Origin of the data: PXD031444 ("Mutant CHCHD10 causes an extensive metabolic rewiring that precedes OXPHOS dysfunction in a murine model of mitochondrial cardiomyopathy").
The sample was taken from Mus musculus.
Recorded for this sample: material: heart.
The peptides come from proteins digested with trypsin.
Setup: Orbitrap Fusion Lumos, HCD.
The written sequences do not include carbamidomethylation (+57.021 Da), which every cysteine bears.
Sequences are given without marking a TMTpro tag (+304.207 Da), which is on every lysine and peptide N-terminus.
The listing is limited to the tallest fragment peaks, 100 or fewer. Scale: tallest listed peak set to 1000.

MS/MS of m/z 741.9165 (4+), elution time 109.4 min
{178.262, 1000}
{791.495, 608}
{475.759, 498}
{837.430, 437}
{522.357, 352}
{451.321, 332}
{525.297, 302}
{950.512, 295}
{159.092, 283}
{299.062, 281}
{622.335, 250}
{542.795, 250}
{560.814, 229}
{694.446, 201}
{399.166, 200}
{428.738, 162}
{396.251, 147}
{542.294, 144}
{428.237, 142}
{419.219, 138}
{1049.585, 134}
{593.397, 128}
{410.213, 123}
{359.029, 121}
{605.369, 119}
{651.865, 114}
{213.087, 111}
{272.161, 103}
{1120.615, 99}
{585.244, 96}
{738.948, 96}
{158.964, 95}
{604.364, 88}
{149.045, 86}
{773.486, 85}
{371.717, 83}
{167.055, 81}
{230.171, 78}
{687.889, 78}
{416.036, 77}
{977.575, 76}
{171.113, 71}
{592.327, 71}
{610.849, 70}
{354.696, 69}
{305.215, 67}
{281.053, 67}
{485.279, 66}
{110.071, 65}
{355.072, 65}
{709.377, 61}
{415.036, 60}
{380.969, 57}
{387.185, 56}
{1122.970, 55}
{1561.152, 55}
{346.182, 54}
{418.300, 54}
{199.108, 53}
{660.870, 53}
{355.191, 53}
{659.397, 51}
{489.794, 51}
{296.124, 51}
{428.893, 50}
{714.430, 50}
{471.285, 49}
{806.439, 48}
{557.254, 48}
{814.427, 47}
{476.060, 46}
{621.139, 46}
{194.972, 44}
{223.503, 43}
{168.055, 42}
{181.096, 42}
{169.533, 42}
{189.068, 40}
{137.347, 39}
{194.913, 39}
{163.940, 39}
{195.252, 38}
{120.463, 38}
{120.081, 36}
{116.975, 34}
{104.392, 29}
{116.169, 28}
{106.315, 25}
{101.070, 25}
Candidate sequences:
1. TSESQLVAVTAVVPDWWPTAAK (99%)
Explained intensity: 37%; Bonds covered: 12 of 21; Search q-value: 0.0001; Observed mass: 2963.637 Da
Labelled peaks:
101.070 → immonium Q
159.092 → immonium W
272.161 → int AVT
305.215 → tag ion
396.251 → y5^2
399.166 → int PDW
451.321 → y1
522.357 → y2
585.244 → int PDWW
593.397 → y3
622.335 → b3
694.446 → y4
709.377 → b4
773.486 → y5-H2O
791.495 → y5
837.430 → b5
950.512 → b6
977.575 → y6
1049.585 → b7
1120.615 → b8